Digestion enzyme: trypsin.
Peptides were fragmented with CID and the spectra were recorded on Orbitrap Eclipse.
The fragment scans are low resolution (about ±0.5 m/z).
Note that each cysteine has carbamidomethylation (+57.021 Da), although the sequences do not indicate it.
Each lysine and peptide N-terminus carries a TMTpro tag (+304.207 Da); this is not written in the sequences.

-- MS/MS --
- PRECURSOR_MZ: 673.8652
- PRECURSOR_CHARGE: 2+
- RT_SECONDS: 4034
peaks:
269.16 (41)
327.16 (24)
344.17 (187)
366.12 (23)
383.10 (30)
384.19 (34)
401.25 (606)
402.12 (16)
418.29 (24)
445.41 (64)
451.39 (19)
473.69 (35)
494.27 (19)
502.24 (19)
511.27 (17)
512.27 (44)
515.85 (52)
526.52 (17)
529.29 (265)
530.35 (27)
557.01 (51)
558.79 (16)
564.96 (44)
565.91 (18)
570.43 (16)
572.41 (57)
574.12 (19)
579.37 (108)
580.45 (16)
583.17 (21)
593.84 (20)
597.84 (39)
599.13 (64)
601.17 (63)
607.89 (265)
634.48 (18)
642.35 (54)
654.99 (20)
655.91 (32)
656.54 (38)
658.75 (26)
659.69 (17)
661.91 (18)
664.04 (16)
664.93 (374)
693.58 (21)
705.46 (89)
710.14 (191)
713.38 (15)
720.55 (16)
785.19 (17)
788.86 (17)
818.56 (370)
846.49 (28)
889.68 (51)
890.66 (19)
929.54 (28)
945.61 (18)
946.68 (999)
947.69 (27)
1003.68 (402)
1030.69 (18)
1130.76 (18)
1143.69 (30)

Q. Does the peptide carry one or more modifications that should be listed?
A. Negative.

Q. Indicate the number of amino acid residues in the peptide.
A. The peptide is 11 residues long.

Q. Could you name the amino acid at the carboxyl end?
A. Asparagine (N)

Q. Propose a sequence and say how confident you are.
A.
1. LTDALQGPGGN	confident

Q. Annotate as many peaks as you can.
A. y4-NH3 (327.16), y4 (344.17), y5-NH3 (384.19), y5 (401.25), y5 M+1 (402.12), b1 (418.29), y6-NH3 (512.27), y6 (529.29), y6 M+1 (530.35), y7 (642.35), parent-H2O²⁺ (664.93), b4 (705.46), b5 (818.56), b6 (946.68), b6 M+1 (947.69), b7 (1003.68)